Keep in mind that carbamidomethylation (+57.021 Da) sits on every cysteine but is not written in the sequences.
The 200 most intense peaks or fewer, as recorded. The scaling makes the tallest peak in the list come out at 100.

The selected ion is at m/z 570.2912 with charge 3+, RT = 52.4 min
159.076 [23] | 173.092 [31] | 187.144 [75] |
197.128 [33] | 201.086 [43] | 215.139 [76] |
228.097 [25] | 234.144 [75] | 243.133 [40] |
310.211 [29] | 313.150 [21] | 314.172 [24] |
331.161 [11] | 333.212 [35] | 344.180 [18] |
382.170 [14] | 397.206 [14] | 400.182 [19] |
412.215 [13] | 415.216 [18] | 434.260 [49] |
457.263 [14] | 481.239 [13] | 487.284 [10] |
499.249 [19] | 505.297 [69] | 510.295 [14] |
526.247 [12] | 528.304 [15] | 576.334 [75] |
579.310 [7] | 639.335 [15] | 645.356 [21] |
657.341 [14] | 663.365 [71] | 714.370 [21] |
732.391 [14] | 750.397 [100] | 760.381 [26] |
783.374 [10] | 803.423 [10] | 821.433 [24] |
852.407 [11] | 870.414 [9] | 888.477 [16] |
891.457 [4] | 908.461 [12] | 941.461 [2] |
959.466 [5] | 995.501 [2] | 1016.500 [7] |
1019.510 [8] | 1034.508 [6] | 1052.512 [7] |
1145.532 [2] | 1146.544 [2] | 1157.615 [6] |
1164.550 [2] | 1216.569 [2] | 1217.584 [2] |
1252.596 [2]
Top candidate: LTLEAEGSSASSAATVSK - 0.99
PTMs: none; Calculated monoisotopic mass: 1707.8527 Da; Error: -0.5 ppm; Explained intensity: 81%; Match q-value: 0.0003; Protein: Fibrinogen alpha chain (LOC106578169, A0A1S3N9Y0); Residues: 256-273; Measured neutral mass: 1707.852 Da; Residues whose order the peaks leave open: L1-T2, L3-E4, S17-K18
Annotation: 159.076: internal SA, 173.092: internal AT, 187.144: a2, 197.128: b2-H2O, 201.086: internal EA, 215.139: b2, 234.144: y2, 243.133: internal LE, 310.211: b3-H2O, 314.172: internal LEA, 331.161: internal SAAT, 333.212: y3, 344.180: internal TLE, 415.216: internal TLEA, 434.260: y4, 457.263: b4, 487.284: y5-H2O, 505.297: y5, 510.295: b5-H2O, 528.304: b5, 576.334: y6, 639.335: b6-H2O, 645.356: y7-H2O, 657.341: b6, 663.365: y7, 714.370: b7, 732.391: y8-H2O, 750.397: y8, 803.423: y9-H2O, 821.433: y9, 870.414: b9-H2O, 908.461: y10, 941.461: b10-H2O, 959.466: b10, 995.501: y11, 1034.508: y12-H2O, 1052.512: y12, 1252.596: y14

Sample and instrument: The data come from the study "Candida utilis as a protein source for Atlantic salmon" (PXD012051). The sample originates from Salmo salar. Sample details: material: blood plasma. The proteins underwent trypsin digestion. Acquisition was done on Q Exactive.